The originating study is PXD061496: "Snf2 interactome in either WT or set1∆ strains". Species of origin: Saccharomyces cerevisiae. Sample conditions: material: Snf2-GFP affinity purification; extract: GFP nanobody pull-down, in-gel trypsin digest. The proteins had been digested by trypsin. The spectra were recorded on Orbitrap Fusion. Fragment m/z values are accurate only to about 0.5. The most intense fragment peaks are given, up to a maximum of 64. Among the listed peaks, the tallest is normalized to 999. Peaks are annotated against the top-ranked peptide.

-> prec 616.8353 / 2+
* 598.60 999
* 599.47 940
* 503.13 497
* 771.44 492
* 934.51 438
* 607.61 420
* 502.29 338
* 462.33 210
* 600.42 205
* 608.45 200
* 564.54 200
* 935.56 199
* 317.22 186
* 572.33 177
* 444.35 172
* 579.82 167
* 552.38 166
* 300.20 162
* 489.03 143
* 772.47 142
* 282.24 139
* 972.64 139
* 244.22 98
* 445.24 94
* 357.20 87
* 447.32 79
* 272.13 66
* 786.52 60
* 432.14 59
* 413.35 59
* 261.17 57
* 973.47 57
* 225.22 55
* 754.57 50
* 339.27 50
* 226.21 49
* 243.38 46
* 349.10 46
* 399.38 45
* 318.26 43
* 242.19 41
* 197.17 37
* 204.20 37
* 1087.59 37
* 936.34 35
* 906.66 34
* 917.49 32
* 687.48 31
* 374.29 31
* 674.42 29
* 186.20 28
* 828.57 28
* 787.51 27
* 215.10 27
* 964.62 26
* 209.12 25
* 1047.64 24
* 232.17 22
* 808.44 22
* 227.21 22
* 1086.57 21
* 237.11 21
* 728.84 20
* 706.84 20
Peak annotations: 261.17: y2 +NK, 447.32: y4 +GE, 674.42: y6 +QV, 771.44: y7 +P, 934.51: y8 +Y, 1047.64: y9 +I, 186.20: b1 +[Carbamidomethyl]-K, 462.33: b3 +IY, 687.48: b5 +PQ, 786.52: b6 +V, 972.64: b8 +GE, 1086.57: b9 +N, 244.22: y2-NH3, 917.49: y8-NH3, 282.24: b2-NH3, 444.35: b3-H2O, 607.61: precursor-H2O 2+, 772.47: y7 isotope, 787.51: b6 isotope, 935.56: y8 isotope, 973.47: b8 isotope
Sequence: [Carbamidomethyl]-KIYPQVGENK
Reliability: 0.55
Lower-ranked matches: K[Carbamidomethyl]IYPQVGENK 0.30
Positional isomers that this scan does not fully resolve.
Organism: Saccharomyces cerevisiae | Precursor neutral mass: 1231.656 Da